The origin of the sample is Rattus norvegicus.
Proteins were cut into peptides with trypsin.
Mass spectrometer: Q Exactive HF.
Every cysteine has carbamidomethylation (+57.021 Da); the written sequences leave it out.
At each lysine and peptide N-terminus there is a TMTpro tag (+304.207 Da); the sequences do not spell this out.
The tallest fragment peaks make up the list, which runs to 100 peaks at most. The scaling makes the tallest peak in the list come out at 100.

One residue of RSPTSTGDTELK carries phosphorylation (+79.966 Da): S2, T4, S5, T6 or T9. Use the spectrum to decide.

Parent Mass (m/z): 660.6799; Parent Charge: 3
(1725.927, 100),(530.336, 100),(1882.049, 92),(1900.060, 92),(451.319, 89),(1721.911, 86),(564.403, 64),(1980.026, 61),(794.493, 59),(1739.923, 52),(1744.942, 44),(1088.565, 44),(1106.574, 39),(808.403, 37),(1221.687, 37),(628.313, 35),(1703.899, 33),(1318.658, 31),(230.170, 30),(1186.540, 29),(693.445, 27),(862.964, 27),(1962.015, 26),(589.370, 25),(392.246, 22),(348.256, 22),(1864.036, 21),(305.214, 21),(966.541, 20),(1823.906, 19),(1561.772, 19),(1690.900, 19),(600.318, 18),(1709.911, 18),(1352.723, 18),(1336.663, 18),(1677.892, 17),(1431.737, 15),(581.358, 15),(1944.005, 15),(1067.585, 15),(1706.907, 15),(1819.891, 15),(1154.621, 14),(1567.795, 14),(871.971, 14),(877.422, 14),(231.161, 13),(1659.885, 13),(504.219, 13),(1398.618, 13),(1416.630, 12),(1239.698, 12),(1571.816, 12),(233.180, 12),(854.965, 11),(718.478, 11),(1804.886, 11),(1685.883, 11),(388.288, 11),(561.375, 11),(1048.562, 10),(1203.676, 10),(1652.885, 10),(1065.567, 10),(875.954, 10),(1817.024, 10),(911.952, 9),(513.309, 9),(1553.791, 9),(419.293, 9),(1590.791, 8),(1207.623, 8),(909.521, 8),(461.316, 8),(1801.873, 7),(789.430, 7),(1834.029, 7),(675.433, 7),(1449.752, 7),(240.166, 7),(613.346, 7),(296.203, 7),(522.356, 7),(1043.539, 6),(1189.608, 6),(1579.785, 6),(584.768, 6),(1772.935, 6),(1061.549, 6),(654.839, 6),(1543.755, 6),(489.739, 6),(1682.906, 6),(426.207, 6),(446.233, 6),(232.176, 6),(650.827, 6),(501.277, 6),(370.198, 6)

With the modification on S2 there is a fit to b2 at 628.313 and y10 at 1352.723; with it on T4 there is not. When tested against b2 at 628.313, y8 at 1154.621 and y10 at 1352.723, the placement at S2 holds and the placement at S5 does not. On the basis of b2 at 628.313, y7 at 1067.585 and y10 at 1352.723, the site that fits is S2, not T6. S2 is the modified position, so the peptide reads RS[Phospho]PTSTGDTELK.

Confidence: 99%
Marked peaks:
231.161,b1++
305.214,cleaved tag
451.319,y1
461.316,b1
530.336,b2-H3PO4
564.403,y2
584.768,b8-H2O++
600.318,a2
628.313,b2
675.433,y3-H2O
693.445,y3
794.493,y4
808.403,b4-H2O
909.521,y5
966.541,y6
1067.585,y7
1088.565,b8-H3PO4
1154.621,y8
1186.540,b8
1189.608,b9-H3PO4
1318.658,b10-H3PO4
1352.723,y10
1398.618,b10-H2O
1416.630,b10
1431.737,b11-H3PO4
1980.026,p